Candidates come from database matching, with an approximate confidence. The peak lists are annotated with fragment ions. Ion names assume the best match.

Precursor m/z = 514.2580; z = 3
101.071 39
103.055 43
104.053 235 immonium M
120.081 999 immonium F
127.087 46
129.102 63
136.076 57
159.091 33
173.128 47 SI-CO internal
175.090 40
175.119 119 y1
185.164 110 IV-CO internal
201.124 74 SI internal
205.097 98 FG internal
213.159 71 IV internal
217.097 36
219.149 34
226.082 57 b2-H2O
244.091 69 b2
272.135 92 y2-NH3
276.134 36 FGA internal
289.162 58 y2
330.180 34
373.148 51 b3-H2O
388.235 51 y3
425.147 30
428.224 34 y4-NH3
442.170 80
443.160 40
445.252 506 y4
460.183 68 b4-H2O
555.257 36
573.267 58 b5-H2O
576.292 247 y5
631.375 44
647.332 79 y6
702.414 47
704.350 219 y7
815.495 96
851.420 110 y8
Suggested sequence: ENFSIVFGAMGVNR, almost certain
Modifications: none; Chemical formula: C68H105N19O20S; Calculated mass: 1539.7504 Da; Mass error: +1.1 ppm; Matched intensity: 81%; Measured neutral mass: 1539.752 Da

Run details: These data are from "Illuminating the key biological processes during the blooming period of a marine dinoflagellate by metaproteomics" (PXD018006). organism=Prorocentrum donghaiense. Sample conditions: material: cells (field phytoplankton); setting: coastal sea, dinoflagellate bloom area; extract: tryptic peptides, high-pH reversed-phase fraction. Cleaved with trypsin. MS2 spectra: HCD, acquired on Q Exactive HF.